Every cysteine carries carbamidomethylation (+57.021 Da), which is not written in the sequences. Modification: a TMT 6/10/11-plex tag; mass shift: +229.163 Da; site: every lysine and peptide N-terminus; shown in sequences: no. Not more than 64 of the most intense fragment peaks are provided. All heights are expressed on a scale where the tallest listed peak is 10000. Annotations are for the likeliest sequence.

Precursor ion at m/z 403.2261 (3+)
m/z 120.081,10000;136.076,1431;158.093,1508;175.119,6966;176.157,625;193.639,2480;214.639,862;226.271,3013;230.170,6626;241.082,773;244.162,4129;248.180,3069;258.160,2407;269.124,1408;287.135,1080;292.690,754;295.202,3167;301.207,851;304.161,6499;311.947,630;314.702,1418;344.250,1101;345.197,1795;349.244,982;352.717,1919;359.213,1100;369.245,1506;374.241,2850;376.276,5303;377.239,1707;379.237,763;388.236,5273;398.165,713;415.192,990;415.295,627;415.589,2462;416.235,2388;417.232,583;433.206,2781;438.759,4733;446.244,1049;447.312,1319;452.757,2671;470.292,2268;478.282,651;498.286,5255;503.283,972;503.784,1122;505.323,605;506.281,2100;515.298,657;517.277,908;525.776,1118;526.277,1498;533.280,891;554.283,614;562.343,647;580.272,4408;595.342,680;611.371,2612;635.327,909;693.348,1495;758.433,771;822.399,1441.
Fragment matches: 175.12 y1, 304.16 y2, 433.21 y3, 580.27 y4, 693.35 y5, 822.40 y6, 193.64 b1++, 258.16 b2++, 314.70 b3++, 388.24 b4++, 452.76 b5++, 517.28 b6++, 158.09 y1-NH3, 287.14 y2-NH3, 415.19 y3-H2O, 498.29 b2-NH3, 611.37 b3-NH3, 758.43 b4-NH3, 120.08 Imm-F, 230.17 intact tag
Peptide call: RELFEER, probability 99%
PTMs: only the fixed ones
Explained intensity: 50%
Bonds covered: 6 of 6
Source protein: Pinin (PNN, Q9H307)
Stretches of unproven order: none

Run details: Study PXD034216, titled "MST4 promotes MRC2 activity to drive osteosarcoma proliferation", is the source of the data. Taxonomy: Homo sapiens. Sample conditions: strain: SaOS-2; material: osteosarcoma cells; tmt mix: MST4 overexpression and empty vector control, three replicates each. The sample was digested using trypsin. The fragmentation method was HCD, and the measurements were made on Orbitrap Fusion.